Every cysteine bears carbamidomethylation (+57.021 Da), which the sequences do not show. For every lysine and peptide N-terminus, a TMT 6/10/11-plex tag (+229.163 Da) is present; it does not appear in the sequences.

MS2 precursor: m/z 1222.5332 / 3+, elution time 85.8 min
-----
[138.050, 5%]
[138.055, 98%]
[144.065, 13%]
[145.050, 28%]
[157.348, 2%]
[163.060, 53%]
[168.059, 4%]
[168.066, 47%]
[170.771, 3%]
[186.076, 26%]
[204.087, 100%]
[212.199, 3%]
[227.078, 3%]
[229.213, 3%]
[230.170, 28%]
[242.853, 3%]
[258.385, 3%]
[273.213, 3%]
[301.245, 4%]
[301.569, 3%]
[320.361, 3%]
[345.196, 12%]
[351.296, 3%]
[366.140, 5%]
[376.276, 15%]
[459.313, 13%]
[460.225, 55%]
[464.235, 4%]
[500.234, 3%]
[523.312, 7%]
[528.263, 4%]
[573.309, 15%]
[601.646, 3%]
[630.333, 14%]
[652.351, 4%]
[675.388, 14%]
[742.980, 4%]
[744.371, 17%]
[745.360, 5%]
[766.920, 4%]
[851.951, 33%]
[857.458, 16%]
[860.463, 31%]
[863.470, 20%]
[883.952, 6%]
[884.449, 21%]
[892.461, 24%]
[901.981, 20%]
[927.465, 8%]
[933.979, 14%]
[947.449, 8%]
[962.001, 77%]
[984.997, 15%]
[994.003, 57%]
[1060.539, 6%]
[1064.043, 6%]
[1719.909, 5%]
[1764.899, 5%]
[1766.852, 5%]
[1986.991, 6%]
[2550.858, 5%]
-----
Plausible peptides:
* DDIGNISTSEM(+15.99)K with an N-glycan of about 1882 Da, composition not settled | 0.90
Observed mass: 3664.578 Da
Ions assigned:
mz,ion
138.055,oxonium HexNAc fragment
144.065,oxonium HexNAc fragment
168.066,oxonium HexNAc-2H2O
186.076,oxonium HexNAc-H2O
204.087,oxonium HexNAc
230.170,tag ion
345.196,b1
366.140,oxonium HexHexNAc
376.276,y1
459.313,y2-CH4SO
460.225,b2
464.235,y6^2
523.312,y2
573.309,b3
630.333,b4
652.351,y3
675.388,y4-CH4SO
744.371,b5
857.458,b6
863.470,y6-CH4SO
892.461,Y0^2
927.465,y6
994.003,Y1^2
1986.991,Y1

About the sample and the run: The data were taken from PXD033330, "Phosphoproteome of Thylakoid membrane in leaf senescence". Sample source (organism): Arabidopsis thaliana. Experimental condition: material: leaf thylakoid membrane; extract: phosphopeptides (Fe3+-NTA IMAC enrichment); fraction: 03. Digested with trypsin. The spectra were recorded on Q Exactive.